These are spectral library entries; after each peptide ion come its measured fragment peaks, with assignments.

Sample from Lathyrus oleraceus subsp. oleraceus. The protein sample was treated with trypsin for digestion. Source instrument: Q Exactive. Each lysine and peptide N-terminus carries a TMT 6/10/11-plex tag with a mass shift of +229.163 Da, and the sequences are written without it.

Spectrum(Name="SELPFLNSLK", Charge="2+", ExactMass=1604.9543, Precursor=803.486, peak_mz=[110.071, 120.081, 136.076, 173.150, 175.119, 186.153, 188.160, 217.134, 230.170, 245.128, 248.181, 253.247, 255.252, 257.260, 259.266, 273.213, 301.207, 315.259, 317.176, 317.202, 329.238, 343.254, 376.275, 414.292, 418.249, 428.233, 446.245, 489.360, 497.329, 531.334, 556.365, 559.328, 576.391, 577.407, 656.382, 690.435, 775.454, 818.461, 1047.644, 1448.870], rel_int=[9, 11, 9, 7, 10, 5, 4, 5, 71, 5, 4, 100, 78, 59, 48, 4, 5, 4, 3, 9, 4, 8, 28, 4, 15, 4, 45, 8, 4, 8, 4, 20, 5, 4, 7, 7, 5, 4, 10, 3], assignment=["", "F immonium", "", "", "", "", "", "", "tag ion", "", "", "", "", "", "", "", "", "", "", "b1", "", "", "y1", "", "a2", "b2-H2O", "b2", "y2", "", "a3", "", "b3", "y3", "", "b4", "y4", "", "", "y7", ""])
Estimated probability: 0.99

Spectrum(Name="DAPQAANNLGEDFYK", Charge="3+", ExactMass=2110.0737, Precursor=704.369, peak_mz=[110.072, 120.081, 136.075, 175.119, 212.067, 226.118, 229.093, 230.170, 253.249, 255.253, 257.260, 259.267, 283.104, 301.244, 302.098, 330.241, 345.197, 376.276, 388.240, 416.234, 448.743, 513.284, 530.313, 539.339, 613.351, 641.345, 657.470, 684.388, 686.408, 688.372, 712.383, 783.419, 801.436, 885.642, 887.648, 897.465, 987.499, 1011.507, 1113.820, 2110.196], rel_int=[8, 25, 14, 11, 7, 10, 7, 62, 93, 67, 40, 37, 6, 8, 5, 12, 26, 50, 10, 61, 7, 13, 28, 40, 27, 100, 13, 14, 21, 6, 61, 27, 15, 8, 10, 12, 21, 7, 5, 6], assignment=["", "F immonium", "Y immonium", "", "", "int. PQ", "int. NN", "tag ion", "", "", "", "", "", "", "int. GED", "", "b1", "y1", "a2", "b2", "", "b3", "", "y2", "a4", "b4", "", "a5", "y3", "", "b5", "b6", "y4", "", "", "b7", "y6", "b8", "", ""])
Estimated probability: 0.99